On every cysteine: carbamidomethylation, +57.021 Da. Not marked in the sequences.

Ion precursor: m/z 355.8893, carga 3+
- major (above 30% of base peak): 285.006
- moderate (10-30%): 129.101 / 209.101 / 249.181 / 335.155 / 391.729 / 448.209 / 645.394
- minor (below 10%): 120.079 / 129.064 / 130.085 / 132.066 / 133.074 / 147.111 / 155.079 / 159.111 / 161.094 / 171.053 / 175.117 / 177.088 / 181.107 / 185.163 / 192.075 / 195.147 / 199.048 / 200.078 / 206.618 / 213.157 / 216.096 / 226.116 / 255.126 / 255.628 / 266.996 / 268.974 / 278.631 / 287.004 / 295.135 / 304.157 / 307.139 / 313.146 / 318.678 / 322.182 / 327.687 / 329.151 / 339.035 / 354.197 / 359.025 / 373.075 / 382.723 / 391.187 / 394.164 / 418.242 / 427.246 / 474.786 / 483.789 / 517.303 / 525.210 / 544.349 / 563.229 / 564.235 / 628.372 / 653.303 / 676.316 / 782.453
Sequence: VLAHTQIRK
Confidence: 0.99
Molecular formula: C47H84N16O12
Precursor error: +0.6 ppm
Explained intensity: 28%
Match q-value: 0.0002
Observed mass: 1064.646 Da
Residues whose order the peaks leave open: Q6-R8
Annotated peaks: y1-H2O (129.101); y1-NH3 (130.085); y1 (147.111); a2 (185.163); b2-H2O (195.147); b2 (213.157); int(LAH) (322.182); y6-H2O++ (382.723); y6++ (391.729); y7-H2O++ (418.242); y7++ (427.246); y8-H2O++ (474.786); y8++ (483.789); y4 (544.349); y5-NH3 (628.372); y5 (645.394); y6 (782.453)

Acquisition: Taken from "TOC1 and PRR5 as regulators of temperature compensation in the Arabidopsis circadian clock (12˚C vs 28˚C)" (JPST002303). The origin of the sample is Arabidopsis thaliana. Protein cleavage by trypsin. Spectra from Orbitrap Exploris 480, fragmentation method HCD.